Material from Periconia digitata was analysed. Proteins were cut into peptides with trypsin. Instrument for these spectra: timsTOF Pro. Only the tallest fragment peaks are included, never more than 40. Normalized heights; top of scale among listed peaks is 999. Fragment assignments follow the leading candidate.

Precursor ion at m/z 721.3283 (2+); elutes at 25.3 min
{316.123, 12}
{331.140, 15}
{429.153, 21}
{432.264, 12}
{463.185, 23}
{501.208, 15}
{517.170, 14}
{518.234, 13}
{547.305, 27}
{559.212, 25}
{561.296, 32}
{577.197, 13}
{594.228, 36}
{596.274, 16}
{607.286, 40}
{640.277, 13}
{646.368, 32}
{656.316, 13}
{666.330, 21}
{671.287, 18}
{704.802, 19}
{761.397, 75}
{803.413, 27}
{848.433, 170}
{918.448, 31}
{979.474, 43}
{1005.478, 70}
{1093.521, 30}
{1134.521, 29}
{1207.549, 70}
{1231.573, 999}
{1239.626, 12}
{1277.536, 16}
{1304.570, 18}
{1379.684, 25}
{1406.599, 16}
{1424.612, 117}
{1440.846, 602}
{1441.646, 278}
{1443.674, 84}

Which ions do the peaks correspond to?
547.31 y5+, 646.37 y6+ +V, 761.40 y7+ +D, 848.43 y8+ +S, 979.47 y9+ +M, 1093.52 y10+ +N, 1207.55 y11+ +N, 463.19 b4+, 594.23 b5+ +M, 331.14 b3-H2O+, 577.20 b5-NH3+, 1277.54 b12-H2O+, 1441.65 precursor+

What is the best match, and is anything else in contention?
1) FSNNMSDVDALTK - 0.99

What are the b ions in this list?
b4 and b5.

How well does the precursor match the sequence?
Error -9.3 ppm vs. calculated m/z 721.3350.